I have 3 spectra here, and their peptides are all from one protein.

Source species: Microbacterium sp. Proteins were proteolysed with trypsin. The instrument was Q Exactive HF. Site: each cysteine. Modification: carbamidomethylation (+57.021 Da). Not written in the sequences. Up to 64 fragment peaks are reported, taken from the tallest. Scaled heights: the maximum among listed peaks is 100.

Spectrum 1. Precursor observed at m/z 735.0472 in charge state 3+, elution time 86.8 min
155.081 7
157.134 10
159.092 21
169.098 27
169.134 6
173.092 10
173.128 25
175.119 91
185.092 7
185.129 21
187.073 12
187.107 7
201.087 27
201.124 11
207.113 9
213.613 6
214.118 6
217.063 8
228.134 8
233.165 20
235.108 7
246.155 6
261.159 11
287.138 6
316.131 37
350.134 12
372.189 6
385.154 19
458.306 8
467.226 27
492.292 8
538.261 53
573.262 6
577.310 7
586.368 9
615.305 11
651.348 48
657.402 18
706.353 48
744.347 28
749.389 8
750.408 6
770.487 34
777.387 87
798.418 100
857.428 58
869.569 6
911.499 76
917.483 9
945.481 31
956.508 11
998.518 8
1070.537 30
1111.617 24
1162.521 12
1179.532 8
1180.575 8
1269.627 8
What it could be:
1. SRGIYEAPAM[Oxidation]SLLFIAYER | 0.99
Annotation:
* 798.418 = y6
* 175.119 = y1
* 777.387 = b7
* 911.499 = y7
* 538.261 = y4
* 706.353 = b6
* 651.348 = y5
* 316.131 = internal PAM[Oxidation]
* 945.481 = b9
* 169.098 = internal AP
* 201.087 = internal EA
* 467.226 = y3
* 173.128 = internal SL-CO
* 1111.617 = y9
* 185.129 = internal IA
* 233.165 = internal LF-CO
* 1162.521 = b11-NH3
* 201.124 = internal SL
* 261.159 = internal LF
* 157.134 = internal IA-CO
* 173.092 = internal EA-CO
* 917.483 = a9
* 207.113 = internal AY-CO
* 749.389 = y13²⁺
* 235.108 = internal AY
* 577.310 = b5
* 287.138 = y2-NH3

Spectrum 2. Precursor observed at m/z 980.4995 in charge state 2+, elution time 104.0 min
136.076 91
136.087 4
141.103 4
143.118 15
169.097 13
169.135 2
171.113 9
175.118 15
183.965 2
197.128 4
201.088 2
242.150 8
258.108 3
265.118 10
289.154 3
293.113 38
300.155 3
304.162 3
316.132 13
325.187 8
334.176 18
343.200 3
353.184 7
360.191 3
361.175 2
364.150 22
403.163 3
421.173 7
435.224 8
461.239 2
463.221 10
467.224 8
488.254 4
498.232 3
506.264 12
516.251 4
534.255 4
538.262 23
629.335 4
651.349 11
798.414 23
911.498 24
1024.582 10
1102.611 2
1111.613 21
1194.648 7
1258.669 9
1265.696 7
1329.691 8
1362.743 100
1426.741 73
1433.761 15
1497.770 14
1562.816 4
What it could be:
1. GIYEAPAM[Oxidation]SLLFIAYER | 0.99
Annotation:
* 1362.743 = y12-CH4SO
* 136.076 = imm. Y
* 1426.741 = y12
* 293.113 = internal YE
* 911.498 = y7
* 798.414 = y6
* 538.262 = y4
* 364.150 = internal YEA
* 1111.613 = y9
* 334.176 = b3
* 175.118 = y1
* 143.118 = a2
* 1497.770 = y13
* 316.132 = internal PAM[Oxidation]
* 169.097 = internal AP
* 506.264 = a5
* 651.349 = y5
* 1024.582 = y8
* 463.221 = b4
* 265.118 = internal YE-CO
* 171.113 = b2
* 435.224 = a4
* 467.224 = y3
* 1329.691 = y11
* 1265.696 = y11-CH4SO
* 1194.648 = y10-CH4SO
* 141.103 = internal AP-CO
* 534.255 = b5
* 1562.816 = y14-CH4SO
* 516.251 = b5-H2O
* 629.335 = internal PAM[Oxidation]SLL
* 304.162 = y2
* 403.163 = internal PAM[Oxidation]S
* 201.088 = internal EA
* 461.239 = internal M[Oxidation]SLL

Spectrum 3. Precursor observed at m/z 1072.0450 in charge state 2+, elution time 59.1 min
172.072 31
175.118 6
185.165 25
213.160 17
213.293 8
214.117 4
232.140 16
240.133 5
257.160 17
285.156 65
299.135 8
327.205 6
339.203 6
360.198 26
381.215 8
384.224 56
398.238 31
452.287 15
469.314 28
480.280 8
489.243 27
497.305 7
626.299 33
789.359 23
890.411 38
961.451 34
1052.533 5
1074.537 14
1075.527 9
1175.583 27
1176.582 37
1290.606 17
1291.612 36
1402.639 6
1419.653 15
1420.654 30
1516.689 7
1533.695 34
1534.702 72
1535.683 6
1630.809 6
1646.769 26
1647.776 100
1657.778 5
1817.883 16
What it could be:
1. LVNGILNEDTLATYHEQGR | 0.99
Annotation:
* 285.156 = internal NGI
* 384.224 = b4
* 890.411 = y7
* 1176.582 = y10+i
* 961.451 = y8
* 1533.695 = y13
* 626.299 = y5
* 398.238 = internal NGIL
* 172.072 = internal NG
* 469.314 = a5
* 489.243 = y4
* 1175.583 = y10
* 1646.769 = y14
* 360.198 = y3
* 185.165 = a2
* 789.359 = y6
* 213.160 = b2
* 1290.606 = y11
* 232.140 = y2
* 1419.653 = y12
* 1074.537 = y9
* 480.280 = b5-NH3
* 497.305 = b5
* 1516.689 = y13-NH3
* 1402.639 = y12-NH3
* 175.118 = y1
* 327.205 = b3
* 1052.533 = b10-NH3
* 214.117 = internal VN

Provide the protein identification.
Argininosuccinate synthase (argG, A0ACD4B6H0, Microbacterium maritypicum).

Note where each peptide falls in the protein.
SRGIYEAPAMSLLFIAYER (288-306), GIYEAPAMSLLFIAYER (290-306), LVNGILNEDTLATYHEQGR (307-325).

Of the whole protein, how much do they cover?
That is 38 of 481 residues, so 8%.